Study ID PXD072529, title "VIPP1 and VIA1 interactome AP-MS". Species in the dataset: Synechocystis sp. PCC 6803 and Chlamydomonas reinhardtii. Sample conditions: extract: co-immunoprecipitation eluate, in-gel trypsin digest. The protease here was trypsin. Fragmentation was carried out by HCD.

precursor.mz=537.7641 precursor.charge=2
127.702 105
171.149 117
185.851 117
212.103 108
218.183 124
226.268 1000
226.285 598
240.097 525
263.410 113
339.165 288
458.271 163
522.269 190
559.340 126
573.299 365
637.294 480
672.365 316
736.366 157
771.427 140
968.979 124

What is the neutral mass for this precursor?
1073.514 Da [(m/z − 1.00728) × 2].

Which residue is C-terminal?
That is arginine (R).

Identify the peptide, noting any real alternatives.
{"[Gln->pyro-Glu]-QQVVDM[Oxidation]VTR": "99%"}

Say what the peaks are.
522.269 y4+, 637.294 y5+, 736.366 y6+, 240.097 b2+, 339.165 b3+, 458.271 y4-CH4SO+, 573.299 y5-CH4SO+, 672.365 y6-CH4SO+, 212.103 a2+

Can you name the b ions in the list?
b2 and b3.

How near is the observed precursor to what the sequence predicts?
Using the theoretical m/z of 537.7660, one obtains an error of -3.6 ppm.